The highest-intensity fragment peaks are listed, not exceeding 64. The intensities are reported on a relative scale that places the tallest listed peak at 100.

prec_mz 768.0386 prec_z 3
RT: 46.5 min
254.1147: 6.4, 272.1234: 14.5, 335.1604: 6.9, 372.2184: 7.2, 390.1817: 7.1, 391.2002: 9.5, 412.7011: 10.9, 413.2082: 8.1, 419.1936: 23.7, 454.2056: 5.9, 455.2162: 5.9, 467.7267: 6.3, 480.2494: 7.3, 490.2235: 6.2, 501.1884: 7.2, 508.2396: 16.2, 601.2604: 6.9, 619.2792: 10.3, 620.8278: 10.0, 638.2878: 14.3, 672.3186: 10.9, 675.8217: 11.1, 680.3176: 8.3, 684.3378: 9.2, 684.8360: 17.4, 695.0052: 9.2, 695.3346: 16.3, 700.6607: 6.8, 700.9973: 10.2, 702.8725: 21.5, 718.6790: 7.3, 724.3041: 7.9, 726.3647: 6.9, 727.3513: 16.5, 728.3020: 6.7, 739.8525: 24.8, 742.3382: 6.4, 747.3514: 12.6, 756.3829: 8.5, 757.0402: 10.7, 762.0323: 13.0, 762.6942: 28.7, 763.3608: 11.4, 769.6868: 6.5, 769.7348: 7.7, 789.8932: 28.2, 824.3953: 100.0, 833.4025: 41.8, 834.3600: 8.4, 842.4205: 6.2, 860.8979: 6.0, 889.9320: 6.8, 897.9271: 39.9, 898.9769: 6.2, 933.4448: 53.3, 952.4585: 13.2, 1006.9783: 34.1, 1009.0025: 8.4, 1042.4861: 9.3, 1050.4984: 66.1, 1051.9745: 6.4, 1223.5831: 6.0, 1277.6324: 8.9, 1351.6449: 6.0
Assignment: TTSFAESC[Propionamide]KPVQQPSAFGSMK
Certainty: 99%
PTMs: propionamide on C8 | Elemental formula: C99H156N26O33S2 | Bond coverage: 10 of 20 | Protein match: Glycogen synthase kinase-3 beta (GSK3B, P49841) | Residues: 7-27 | Organism: Homo sapiens | Precursor neutral mass: 2301.094 Da | Stretches of unproven order: K9-Q12, S15-K21
Peaks accounted for:
- y7, 727.3513
- y8, 824.3953
- y8²⁺, 412.7011
- y9, 952.4585
- y13²⁺, 702.8725
- y14²⁺, 789.8932
- y15²⁺, 833.4025
- y16²⁺, 897.9271
- y17²⁺, 933.4448
- y18²⁺, 1006.9783
- y19²⁺, 1050.4984
- b5, 508.2396
- b7, 724.3041
- b12²⁺, 675.8217
- b13²⁺, 739.8525
- y9-H2O²⁺, 467.7267
- b3-H2O, 272.1234
- b4-H2O, 419.1936
- b5-H2O, 490.2235
- b6-H2O, 619.2792
- precursor-H2O³⁺, 762.0323
- internal SC[Propionamide]K, 390.1817

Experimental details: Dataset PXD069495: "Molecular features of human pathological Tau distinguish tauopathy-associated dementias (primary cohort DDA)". The sample analysed here came from Homo sapiens. Enzyme used for proteolysis: trypsin. MS instrument: timsTOF Pro.